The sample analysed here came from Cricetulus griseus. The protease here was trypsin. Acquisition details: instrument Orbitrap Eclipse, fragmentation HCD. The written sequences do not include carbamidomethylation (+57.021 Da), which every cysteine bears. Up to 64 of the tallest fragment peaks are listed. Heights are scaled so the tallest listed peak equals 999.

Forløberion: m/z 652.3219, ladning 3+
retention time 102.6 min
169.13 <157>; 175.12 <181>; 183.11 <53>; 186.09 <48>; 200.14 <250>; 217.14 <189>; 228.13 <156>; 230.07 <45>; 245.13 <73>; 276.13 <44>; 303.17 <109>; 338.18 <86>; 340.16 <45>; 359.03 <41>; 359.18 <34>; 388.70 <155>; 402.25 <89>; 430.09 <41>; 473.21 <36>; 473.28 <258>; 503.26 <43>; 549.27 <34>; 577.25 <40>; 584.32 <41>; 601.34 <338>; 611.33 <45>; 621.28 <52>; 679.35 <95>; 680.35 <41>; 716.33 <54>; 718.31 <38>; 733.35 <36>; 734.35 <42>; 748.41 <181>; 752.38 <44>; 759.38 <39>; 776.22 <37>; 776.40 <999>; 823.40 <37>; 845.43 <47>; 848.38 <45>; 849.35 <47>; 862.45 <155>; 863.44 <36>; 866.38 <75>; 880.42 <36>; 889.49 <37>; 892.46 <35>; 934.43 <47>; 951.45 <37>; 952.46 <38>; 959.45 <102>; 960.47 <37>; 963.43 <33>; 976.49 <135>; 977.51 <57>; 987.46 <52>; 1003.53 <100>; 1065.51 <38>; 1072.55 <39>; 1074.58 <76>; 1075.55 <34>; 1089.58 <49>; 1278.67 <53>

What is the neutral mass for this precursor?
In daltons, 1953.944, from (m/z − 1.00728) × 3.

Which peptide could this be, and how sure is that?
#1 LMNDFSSALNNFQAVQR: high, 90%

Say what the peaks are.
175.12 → y1
217.14 → a2
245.13 → b2
303.17 → y2
359.18 → b3
402.25 → y3
473.28 → y4
584.32 → y5-NH3
601.34 → y5
748.41 → y6
845.43 → y7-NH3
849.35 → b8-NH3
862.45 → y7
866.38 → b8
976.49 → y8
1072.55 → y9-NH3
1089.58 → y9

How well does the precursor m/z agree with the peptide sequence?
Against the calculated m/z of 652.3195, the error is +3.7 ppm.

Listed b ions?
b2, b3 and b8.